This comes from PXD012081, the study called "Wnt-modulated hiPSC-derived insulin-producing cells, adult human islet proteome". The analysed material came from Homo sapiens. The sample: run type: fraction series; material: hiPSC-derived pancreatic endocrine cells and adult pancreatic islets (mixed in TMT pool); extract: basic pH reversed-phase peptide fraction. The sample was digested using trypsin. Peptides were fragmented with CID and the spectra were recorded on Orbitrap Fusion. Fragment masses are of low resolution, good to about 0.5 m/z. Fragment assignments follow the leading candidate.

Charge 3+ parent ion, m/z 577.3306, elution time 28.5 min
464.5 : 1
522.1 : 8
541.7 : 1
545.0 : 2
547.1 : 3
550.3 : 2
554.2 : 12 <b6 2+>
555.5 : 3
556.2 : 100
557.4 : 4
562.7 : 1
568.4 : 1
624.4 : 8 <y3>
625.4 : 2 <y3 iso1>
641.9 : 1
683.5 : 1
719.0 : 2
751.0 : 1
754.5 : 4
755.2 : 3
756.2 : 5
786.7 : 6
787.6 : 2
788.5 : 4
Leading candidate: (+229.16)-AM(+15.99)GK(+229.16)EDFTK(+229.16), 90%
Modifications: a TMT 6/10/11-plex tag on the N-terminus, oxidation on M2, a TMT 6/10/11-plex tag on K4 and a TMT 6/10/11-plex tag on K9 | Elemental formula: C68[13C]12H131N14[15N]3O22S | Mass error: +0.6 ppm | Bonds covered: 1 of 8 | Order not shown by the fragments: A1-D6, F7-K9